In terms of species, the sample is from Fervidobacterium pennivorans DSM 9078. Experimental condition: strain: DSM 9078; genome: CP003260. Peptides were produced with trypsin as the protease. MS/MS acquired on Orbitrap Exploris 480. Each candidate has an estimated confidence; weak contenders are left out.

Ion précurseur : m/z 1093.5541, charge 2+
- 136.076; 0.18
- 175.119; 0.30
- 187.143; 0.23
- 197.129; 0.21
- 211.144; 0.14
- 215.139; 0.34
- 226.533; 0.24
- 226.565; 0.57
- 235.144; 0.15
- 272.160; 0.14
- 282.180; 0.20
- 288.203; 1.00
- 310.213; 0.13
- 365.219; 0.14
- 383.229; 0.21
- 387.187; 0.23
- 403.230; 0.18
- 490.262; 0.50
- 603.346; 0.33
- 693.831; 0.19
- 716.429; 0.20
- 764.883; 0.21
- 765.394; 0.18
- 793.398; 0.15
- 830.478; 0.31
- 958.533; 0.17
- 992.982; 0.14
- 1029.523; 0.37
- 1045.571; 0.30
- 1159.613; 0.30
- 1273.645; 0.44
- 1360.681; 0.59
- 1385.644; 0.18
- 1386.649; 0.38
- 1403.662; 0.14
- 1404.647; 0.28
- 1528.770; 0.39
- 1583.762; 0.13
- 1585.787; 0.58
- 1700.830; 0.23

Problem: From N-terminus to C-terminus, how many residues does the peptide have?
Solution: 21 residues long.

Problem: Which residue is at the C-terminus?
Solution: It is arginine (R).

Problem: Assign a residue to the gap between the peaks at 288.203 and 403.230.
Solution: The peaks are 115.027 apart, matching aspartate (D) with residue mass 115.027.

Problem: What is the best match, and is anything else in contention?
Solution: ITIGTDGPASNNSQNLLSDLR
Match confidence: confident, 99%
Lower-ranked matches: none found

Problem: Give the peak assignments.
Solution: {"175.119": "y(1)", "288.203": "y(2)", "403.230": "y(3)", "490.262": "y(4)", "603.346": "y(5)", "716.429": "y(6)", "830.478": "y(7)", "958.533": "y(8)", "1045.571": "y(9)", "1159.613": "y(10)", "1273.645": "y(11)", "1360.681": "y(12)", "1528.770": "y(14)", "764.883": "y(14)^2", "1585.787": "y(15)", "793.398": "y(15)^2", "1700.830": "y(16)", "215.139": "b(2)", "1583.762": "b(16)", "197.129": "b(2)-H2O", "310.213": "b(3)-H2O", "187.143": "a(2)", "272.160": "internal TIG", "387.187": "internal IGTD"}